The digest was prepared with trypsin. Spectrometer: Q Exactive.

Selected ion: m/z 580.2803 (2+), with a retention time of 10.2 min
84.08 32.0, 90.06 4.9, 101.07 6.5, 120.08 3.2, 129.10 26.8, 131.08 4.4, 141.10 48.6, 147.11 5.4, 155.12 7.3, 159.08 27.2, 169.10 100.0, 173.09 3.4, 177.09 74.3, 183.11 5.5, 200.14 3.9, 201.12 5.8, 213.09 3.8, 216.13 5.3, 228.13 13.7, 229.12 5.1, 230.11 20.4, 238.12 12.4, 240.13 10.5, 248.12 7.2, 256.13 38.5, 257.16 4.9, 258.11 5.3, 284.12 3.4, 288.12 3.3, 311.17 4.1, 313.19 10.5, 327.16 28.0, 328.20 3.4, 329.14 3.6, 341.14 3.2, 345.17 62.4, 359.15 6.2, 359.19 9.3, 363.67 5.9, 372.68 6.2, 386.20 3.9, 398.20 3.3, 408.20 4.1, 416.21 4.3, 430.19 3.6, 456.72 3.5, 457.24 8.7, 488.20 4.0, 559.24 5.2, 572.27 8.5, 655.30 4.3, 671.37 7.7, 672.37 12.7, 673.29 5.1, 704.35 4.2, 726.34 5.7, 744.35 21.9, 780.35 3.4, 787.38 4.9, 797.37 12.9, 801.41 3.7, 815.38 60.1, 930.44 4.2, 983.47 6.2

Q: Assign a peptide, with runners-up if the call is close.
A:
1) KQEADTAAPASA	0.99

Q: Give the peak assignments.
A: 90.06 y1, 177.09 y2, 248.12 y3, 345.17 y4, 416.21 y5, 257.16 b2, 386.20 b3, 457.24 b4, 572.27 b5, 744.35 b7, 372.68 b7^2+, 815.38 b8, 408.20 b8^2+, 456.72 b9^2+, 983.47 b10, 159.08 y2-18, 230.11 y3-18, 327.16 y4-18, 398.20 y5-18, 240.13 b2-17, 655.30 b6-18, 726.34 b7-18, 363.67 b7-18^2+, 797.37 b8-18, 787.38 a8, 141.10 int AP-28, 169.10 int AP, 173.09 int TA, 238.12 int PAS-18, 256.13 int PAS, 258.11 int QE, 288.12 int ADT, 311.17 int AAPA, 329.14 int QEA, 84.08 K-17 immonium, 101.07 Q immonium